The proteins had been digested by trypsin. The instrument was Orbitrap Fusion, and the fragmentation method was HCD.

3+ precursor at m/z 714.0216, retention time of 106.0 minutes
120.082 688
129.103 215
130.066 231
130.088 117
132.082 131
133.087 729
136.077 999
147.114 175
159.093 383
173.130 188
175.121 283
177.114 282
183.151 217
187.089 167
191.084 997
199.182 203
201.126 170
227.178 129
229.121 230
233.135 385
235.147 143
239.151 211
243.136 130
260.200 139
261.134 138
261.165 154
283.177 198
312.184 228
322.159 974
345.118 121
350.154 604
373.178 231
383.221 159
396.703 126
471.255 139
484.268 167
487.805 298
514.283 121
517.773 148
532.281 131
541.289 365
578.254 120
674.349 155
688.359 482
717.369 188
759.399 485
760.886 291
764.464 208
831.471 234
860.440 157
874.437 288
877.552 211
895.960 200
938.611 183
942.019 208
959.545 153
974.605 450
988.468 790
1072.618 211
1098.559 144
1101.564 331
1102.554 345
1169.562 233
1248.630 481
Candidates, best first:
  YWASLGDVFINDAFGTAHR (prob. 0.99)
PTMs: none
Mass error: +11.9 ppm
Backbone bonds with an ion: 14 of 18
Assigned peaks:
y1 +R 175.121
y2 +H 312.184
y3 +A 383.221
y4 +T 484.268
y5 +G 541.289
y6 +F 688.359
y7 +A 759.399
y8 +D 874.437
y9 +N 988.468
y10 +I 1101.564
y11 +F 1248.630
y12++ +V 674.349
y16++ 860.440
y17++ +A 895.960
b2 +YW 350.154
a2 322.159
internal SL-CO 173.130
internal SL 201.126
internal FI 261.165
internal SLGD 373.178
immonium F 120.082
immonium Y 136.077
immonium W 159.093